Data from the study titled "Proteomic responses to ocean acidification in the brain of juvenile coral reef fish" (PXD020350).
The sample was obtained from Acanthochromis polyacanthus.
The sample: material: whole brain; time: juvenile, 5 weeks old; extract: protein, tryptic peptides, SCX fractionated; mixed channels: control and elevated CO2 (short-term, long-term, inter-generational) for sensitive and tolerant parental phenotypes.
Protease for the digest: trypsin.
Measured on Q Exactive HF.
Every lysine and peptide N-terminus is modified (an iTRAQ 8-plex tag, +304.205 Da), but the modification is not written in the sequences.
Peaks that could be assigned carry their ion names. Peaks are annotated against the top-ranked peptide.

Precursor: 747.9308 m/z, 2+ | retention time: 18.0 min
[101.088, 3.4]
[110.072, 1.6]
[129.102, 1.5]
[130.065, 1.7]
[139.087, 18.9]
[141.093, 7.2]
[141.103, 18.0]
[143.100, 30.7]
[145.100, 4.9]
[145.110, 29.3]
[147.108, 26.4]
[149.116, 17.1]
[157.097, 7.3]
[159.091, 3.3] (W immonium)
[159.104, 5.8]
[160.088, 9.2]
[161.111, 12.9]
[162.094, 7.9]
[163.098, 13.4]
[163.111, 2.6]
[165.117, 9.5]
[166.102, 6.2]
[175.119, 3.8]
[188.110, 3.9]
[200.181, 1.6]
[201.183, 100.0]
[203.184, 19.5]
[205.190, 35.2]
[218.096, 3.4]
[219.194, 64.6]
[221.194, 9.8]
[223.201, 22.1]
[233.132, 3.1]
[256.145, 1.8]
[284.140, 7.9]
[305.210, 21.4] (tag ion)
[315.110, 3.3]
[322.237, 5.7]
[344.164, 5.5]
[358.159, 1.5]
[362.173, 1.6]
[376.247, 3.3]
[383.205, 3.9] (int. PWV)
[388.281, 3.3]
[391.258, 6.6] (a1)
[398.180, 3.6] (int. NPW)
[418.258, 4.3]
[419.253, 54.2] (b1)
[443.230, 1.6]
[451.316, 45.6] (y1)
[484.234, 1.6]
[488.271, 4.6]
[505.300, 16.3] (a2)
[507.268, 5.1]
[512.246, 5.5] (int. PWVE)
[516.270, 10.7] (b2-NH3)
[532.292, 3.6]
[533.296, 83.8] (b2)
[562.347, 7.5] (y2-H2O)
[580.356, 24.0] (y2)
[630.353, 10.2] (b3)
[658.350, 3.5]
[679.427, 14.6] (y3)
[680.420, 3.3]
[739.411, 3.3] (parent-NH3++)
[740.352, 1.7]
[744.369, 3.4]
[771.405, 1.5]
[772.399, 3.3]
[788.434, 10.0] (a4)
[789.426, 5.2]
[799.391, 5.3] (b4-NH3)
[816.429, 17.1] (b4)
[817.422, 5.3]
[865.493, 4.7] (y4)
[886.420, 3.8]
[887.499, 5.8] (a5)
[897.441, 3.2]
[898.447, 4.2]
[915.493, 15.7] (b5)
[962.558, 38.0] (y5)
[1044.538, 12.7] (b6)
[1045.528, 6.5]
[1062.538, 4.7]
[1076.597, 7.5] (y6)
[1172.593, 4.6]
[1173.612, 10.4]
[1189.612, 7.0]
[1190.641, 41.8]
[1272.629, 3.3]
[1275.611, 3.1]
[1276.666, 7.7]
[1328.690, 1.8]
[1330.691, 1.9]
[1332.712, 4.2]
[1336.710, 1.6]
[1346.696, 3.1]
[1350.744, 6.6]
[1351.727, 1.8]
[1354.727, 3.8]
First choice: NNPWVEK
Conf.: 0.99
Modified residues: only the fixed ones
Chemical formula: C54[13C]14H107N17[15N]2O18
Calculated mass: 1493.8452 Da
Error: +1.2 ppm
Explained intensity: 38%
Organism: Acanthochromis polyacanthus
Neutral mass: 1493.847 Da
Order not fixed by the main ion series: none